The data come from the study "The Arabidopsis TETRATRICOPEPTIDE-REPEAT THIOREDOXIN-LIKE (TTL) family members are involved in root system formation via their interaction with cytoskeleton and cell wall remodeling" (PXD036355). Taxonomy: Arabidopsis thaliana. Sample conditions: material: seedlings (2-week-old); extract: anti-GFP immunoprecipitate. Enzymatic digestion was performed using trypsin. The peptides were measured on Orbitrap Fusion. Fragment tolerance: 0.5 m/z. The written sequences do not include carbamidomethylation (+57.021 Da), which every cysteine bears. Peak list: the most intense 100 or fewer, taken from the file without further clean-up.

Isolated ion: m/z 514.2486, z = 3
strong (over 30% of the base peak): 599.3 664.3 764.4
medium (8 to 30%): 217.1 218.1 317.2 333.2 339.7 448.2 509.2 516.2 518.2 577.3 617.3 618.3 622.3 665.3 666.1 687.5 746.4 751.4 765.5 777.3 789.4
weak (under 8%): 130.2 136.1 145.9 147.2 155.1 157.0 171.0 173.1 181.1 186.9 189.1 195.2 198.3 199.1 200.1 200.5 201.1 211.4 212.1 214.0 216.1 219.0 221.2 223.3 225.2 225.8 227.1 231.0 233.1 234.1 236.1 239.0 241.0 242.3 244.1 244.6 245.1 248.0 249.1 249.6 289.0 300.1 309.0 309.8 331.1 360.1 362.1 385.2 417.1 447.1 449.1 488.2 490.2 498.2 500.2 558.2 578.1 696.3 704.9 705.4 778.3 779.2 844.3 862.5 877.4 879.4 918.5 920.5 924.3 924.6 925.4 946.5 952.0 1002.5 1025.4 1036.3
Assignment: KGCAVTFISEDDAK, confident
Elemental formula: C65H105N17O24S; Error: +0.0 ppm; Explained intensity: 55%; Bonds covered: 10 of 13; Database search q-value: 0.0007; Measured neutral mass: 1539.724 Da; Stretches of unproven order: K1-A4
Fragment assignments: {"147.2": "y1 +K", "218.1": "y2 +A", "333.2": "y3 +D", "448.2": "y4 +D", "577.3": "y5 +E", "664.3": "y6 +S", "777.3": "y7 +I", "1025.4": "y9 +TF", "417.1": "b4", "617.3": "b6 +VT", "764.4": "b7 +F", "877.4": "b8 +I", "498.2": "b5-H2O", "599.3": "b6-H2O", "746.4": "b7-H2O", "449.1": "y4 isotope", "578.1": "y5 isotope", "618.3": "b6 isotope", "665.3": "y6 isotope", "765.5": "b7 isotope", "778.3": "y7 isotope"}